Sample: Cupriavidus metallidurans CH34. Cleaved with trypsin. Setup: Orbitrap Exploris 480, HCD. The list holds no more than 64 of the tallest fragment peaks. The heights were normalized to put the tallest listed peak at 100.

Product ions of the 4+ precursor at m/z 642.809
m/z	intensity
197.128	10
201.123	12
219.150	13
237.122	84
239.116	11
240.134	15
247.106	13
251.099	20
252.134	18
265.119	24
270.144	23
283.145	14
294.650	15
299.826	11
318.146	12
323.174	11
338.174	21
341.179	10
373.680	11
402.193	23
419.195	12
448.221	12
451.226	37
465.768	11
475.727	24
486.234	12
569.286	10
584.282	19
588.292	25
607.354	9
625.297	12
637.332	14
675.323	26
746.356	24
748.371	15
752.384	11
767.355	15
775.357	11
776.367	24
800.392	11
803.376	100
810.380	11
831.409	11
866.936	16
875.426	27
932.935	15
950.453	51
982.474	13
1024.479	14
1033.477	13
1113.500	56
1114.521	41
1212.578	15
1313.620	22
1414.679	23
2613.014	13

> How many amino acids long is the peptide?
23 residues long.

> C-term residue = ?
Arginine, written R.

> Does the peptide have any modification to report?
No modification to report.

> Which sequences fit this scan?
APATYTVDPTHTTVYFGASHFER, confident

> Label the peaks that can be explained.
201.12,TV internal
237.12,TY-CO internal
239.12,TH internal
240.13,b3
247.11,TY-H2O internal
252.13,PAT-H2O internal
265.12,TY internal
270.14,PAT internal
294.65,y4^2
323.17,b4-H2O
341.18,b4
373.68,y6^2
402.19,y7^2
451.23,y3
475.73,y8^2
486.23,b5-H2O
588.29,y4
637.33,PTHTTV internal
675.32,y5
746.36,y6
767.36,y13-H2O^2
776.37,y13^2
803.38,y7
875.43,y15^2
932.94,y16^2
950.45,y8
982.47,y17^2
1024.48,y18-NH3^2
1113.50,y9
1114.52,y19^2
1212.58,y10
1313.62,y11
1414.68,y12

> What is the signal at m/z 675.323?
You are looking at y5 at m/z 675.323, which corresponds to the last 5 residues (SHFER), charge 1+.

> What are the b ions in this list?
b3 and b4.

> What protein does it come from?
YceI-like periplasmic protein (Rmet_0815, Q1LQ75), residues 19 to 41.

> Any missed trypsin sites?
None were missed.